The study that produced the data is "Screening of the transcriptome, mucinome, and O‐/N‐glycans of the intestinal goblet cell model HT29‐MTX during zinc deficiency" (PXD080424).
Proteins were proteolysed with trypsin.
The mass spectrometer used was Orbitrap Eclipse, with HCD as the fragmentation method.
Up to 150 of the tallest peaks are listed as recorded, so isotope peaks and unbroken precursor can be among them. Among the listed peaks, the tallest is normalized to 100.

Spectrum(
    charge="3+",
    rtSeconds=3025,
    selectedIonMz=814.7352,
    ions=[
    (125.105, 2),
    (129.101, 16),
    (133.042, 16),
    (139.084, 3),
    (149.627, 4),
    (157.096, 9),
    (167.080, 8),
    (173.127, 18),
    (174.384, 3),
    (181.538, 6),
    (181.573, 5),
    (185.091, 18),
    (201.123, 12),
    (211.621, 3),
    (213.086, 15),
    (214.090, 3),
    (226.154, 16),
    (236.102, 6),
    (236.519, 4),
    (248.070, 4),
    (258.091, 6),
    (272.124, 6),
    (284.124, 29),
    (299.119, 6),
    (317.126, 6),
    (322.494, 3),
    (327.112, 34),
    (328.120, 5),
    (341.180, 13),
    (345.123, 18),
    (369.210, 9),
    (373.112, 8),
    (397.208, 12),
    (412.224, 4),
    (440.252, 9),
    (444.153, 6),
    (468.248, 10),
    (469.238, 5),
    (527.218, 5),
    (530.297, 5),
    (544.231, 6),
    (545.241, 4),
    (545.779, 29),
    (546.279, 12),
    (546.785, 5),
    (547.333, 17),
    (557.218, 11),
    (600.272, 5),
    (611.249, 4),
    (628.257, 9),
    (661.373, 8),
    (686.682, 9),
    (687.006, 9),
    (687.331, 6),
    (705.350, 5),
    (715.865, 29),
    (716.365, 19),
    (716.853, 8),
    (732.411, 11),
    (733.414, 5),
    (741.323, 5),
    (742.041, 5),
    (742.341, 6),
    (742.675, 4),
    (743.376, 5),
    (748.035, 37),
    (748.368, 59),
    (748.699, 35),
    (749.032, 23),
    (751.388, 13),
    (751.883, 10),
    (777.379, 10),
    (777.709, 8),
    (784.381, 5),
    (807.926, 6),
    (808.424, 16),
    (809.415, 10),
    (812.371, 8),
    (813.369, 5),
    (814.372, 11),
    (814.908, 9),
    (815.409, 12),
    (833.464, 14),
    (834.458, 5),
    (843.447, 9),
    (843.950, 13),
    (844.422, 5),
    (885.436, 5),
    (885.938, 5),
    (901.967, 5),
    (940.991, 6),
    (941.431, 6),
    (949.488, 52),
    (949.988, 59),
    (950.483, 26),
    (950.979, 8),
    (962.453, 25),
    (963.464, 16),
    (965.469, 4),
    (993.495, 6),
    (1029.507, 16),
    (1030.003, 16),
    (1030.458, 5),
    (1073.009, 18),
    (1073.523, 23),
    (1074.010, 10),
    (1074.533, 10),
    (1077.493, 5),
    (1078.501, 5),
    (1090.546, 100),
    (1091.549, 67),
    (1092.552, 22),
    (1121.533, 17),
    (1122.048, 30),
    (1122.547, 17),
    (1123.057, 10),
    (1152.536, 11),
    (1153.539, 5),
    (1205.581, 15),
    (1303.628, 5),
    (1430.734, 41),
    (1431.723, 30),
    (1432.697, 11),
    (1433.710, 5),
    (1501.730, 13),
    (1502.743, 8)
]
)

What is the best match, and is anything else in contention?
- LSPSC[Carbamidomethyl]PDALAPKDPC[Carbamidomethyl]TANPFRK	0.99

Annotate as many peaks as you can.
129.101 [y1-H2O]; 133.042 [imm(C(cam))]; 157.096 [int. SP-CO]; 167.080 [int. SP-H2O]; 173.127 [a2]; 185.091 [int. SP]; 201.123 [b2]; 213.086 [int. PD]; 214.090 [int. PD 13C]; 226.154 [int. PK]; 248.070 [int. SC[Carbamidomethyl]]; 258.091 [int. C[Carbamidomethyl]P]; 272.124 [int. SPS]; 284.124 [int. PDA]; 327.112 [int. PSC[Carbamidomethyl]-H2O]; 341.180 [int. PKD]; 345.123 [int. PSC[Carbamidomethyl]]; 397.208 [int. PDAL]; 444.153 [int. C[Carbamidomethyl]PDA]; 468.248 [int. PDALA]; 527.218 [b5-H2O]; 545.241 [b5]; 545.779 [y9(2+)]; 546.279 [y9(2+) 13C]; 546.785 [y9(2+) 13C2]; 547.333 [y4]; 661.373 [y5]; 715.865 [y12(2+)]; 716.365 [y12(2+) 13C]; 716.853 [b14-NH3(2+)]; 732.411 [y6]; 733.414 [y6 13C]; 748.035 [y20(3+)]; 748.368 [y20(3+) 13C]; 748.699 [y20(3+) 13C2]; 749.032 [y20(3+) 13C3]; 751.388 [y13(2+)]; 751.883 [y13(2+) 13C]; 807.926 [y14(2+)]; 833.464 [y7]; 843.447 [y15(2+)]; 843.950 [y15(2+) 13C]; 941.431 [b9]; 949.488 [y17(2+)]; 949.988 [y17(2+) 13C]; 950.483 [y17(2+) 13C2]; 950.979 [y17(2+) 13C3]; 993.495 [y8]; 1029.507 [y18(2+)]; 1030.003 [y18(2+) 13C]; 1073.009 [y19(2+)]; 1090.546 [y9]; 1091.549 [y9 13C]; 1092.552 [y9 13C2]; 1121.533 [y20(2+)]; 1205.581 [y10]; 1430.734 [y12]; 1432.697 [b14-NH3]; 1433.710 [b14-NH3 13C]; 1501.730 [y13]; 1502.743 [y13 13C]